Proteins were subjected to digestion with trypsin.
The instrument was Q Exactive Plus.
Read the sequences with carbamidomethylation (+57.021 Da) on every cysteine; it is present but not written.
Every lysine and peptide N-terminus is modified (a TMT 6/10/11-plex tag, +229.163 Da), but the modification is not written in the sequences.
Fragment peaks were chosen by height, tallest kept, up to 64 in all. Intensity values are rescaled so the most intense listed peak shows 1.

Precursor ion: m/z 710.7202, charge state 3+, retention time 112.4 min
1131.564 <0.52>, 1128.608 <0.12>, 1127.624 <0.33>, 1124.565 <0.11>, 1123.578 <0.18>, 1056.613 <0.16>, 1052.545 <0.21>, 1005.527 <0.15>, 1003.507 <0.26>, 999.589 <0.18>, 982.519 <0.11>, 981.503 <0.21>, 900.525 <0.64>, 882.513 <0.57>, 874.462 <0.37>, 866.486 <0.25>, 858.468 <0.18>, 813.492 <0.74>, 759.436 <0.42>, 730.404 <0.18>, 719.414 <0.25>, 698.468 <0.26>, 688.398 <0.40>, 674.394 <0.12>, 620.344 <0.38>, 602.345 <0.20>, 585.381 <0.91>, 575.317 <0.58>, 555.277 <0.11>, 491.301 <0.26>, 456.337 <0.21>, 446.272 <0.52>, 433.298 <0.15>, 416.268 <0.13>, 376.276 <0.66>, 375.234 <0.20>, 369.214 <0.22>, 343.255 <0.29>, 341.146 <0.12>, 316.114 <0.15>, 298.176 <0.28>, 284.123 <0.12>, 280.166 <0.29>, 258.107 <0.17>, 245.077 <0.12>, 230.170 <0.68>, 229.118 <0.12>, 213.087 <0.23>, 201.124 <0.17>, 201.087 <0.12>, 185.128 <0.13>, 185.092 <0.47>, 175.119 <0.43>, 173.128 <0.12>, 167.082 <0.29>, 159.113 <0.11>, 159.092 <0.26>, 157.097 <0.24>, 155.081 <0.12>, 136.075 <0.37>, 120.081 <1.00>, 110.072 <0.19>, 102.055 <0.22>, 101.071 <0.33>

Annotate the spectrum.
y1 +R (175.12); y3 +SL (375.23); y4 +A (446.27); y5 +E (575.32); y6 +L (688.40); y7 +A (759.44); y8 +D (874.46); y9 +E (1003.51); y11 +GA (1131.56); b1 +L (343.26); b2 +L (456.34); b3 +E (585.38); b4 +I (698.47); b5 +D (813.49); b6 +S (900.53); b7 +V (999.59); b8 +G (1056.61); b6-18 (882.51); int(VG) (157.10); int(SL-28) (173.13); int(AL) (185.13); int(AE) (201.09); int(SL) (201.12); int(ID) (229.12); int(ED) (245.08); int(GAE) (258.11); int(AED) (316.11); immonium E (102.06); whole tag (230.17)

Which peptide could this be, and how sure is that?
LLEIDSVGAEDALEASLR
Assignment confidence: confident
Other possibilities: -